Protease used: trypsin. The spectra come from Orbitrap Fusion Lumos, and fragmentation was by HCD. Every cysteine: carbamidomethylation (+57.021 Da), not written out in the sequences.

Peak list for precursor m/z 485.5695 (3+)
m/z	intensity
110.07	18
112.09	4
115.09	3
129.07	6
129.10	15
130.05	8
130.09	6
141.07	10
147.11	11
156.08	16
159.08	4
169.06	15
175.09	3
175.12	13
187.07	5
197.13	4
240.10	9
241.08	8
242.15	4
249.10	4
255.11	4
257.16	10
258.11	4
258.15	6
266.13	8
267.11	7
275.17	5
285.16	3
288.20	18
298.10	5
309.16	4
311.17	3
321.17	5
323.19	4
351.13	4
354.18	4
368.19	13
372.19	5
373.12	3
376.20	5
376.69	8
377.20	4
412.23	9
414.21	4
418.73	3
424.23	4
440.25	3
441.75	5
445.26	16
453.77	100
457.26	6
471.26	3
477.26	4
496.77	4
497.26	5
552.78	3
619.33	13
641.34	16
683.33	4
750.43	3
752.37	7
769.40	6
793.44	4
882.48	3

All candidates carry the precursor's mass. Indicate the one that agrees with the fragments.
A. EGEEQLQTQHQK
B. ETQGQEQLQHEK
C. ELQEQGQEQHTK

Candidate A. In terms of matched b and y ions, the counts are 9 for A, 1 for B and 2 for C.

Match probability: 99%
Labelled peaks: immonium H (110.07); y5 (641.34); y1-H2O (129.10); b2-H2O (169.06); y1 (147.11); y2-H2O (257.16); y3 (412.23); y6-NH3 2+ (376.69); y6-NH3 (752.37); y1-NH3 (130.09); y2-NH3 (258.15); y6 (769.40); y8-NH3 2+ (497.26); b3-H2O (298.10); y2 (275.17); b2 (187.07); y7 2+ (441.75); y6-H2O 2+ (376.20); y5 2+ (321.17); a2 (159.08); y8-H2O 2+ (496.77); internal QLQT (471.26); y7 (882.48)